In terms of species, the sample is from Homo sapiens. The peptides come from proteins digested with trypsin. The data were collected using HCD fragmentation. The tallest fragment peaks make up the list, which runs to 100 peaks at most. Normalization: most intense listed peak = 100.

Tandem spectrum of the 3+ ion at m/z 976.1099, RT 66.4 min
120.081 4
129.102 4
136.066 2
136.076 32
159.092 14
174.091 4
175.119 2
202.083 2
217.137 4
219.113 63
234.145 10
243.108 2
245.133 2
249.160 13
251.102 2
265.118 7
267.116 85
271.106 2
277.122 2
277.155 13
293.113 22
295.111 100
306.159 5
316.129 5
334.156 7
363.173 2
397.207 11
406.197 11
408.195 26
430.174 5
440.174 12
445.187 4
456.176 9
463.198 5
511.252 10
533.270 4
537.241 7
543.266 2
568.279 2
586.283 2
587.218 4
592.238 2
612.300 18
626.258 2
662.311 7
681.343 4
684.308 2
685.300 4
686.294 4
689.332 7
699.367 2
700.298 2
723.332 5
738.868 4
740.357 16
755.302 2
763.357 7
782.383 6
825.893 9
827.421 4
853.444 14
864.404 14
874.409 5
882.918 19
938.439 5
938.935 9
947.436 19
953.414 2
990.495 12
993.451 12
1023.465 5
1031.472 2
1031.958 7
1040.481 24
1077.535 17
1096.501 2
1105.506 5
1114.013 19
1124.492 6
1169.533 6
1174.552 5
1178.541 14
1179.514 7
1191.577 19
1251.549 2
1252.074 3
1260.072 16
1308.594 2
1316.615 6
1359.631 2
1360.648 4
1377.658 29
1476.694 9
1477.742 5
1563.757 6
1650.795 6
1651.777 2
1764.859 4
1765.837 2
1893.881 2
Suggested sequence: YMIYEFWENSSVWNSHLQTNYSK [confident, 99%]
Modified residues: none
Formula: C135H184N32O40S
Precursor error: +0.4 ppm
Explained intensity: 77%
Backbone bonds with an ion: 20 of 22
Protein: N-terminal EF-hand calcium-binding protein 1 (NECAB1, Q8N987)
Organism: Homo sapiens
Observed mass: 2925.308 Da
Residues the ladder does not order: Y1-M2, S22-K23
Assigned peaks:
- imm(F), 120.081
- y1-H2O, 129.102
- imm(Y), 136.076
- imm(W), 159.092
- internal-NS, 202.083
- internal-MI-CO, 217.137
- y2, 234.145
- internal-MI, 245.133
- internal-IY-CO, 249.160
- internal-YS, 251.102
- internal-YE-CO, 265.118
- a2, 267.116
- internal-IY, 277.155
- internal-YE, 293.113
- b2, 295.111
- internal-FW-CO, 306.159
- internal-WE, 316.129
- internal-FW, 334.156
- y3, 397.207
- internal-IYE, 406.197
- b3, 408.195
- internal-WEN, 430.174
- internal-EFW-H2O, 445.187
- internal-EFW, 463.198
- y4, 511.252
- internal-MIYE, 537.241
- internal-EFWE, 592.238
- y5, 612.300
- internal-YEFW, 626.258
- y11++, 689.332
- b5, 700.298
- y6-NH3, 723.332
- y12++, 738.868
- y6, 740.357
- y13++, 782.383
- y14++, 825.893
- y7, 853.444
- y15-NH3++, 874.409
- y15++, 882.918
- y16-H2O++, 938.439
- y16-NH3++, 938.935
- y16++, 947.436
- y8, 990.495
- y17-H2O++, 1031.472
- y17-NH3++, 1031.958
- y17++, 1040.481
- y9, 1077.535
- y18-NH3++, 1105.506
- y18++, 1114.013
- y19-H2O++, 1169.533
- y10-NH3, 1174.552
- y19++, 1178.541
- y10, 1191.577
- y20-NH3++, 1251.549
- y20++, 1260.072
- y21++, 1316.615
- y11-H2O, 1359.631
- y11-NH3, 1360.648
- y11, 1377.658
- y13, 1563.757
- y14, 1650.795
- y16, 1893.881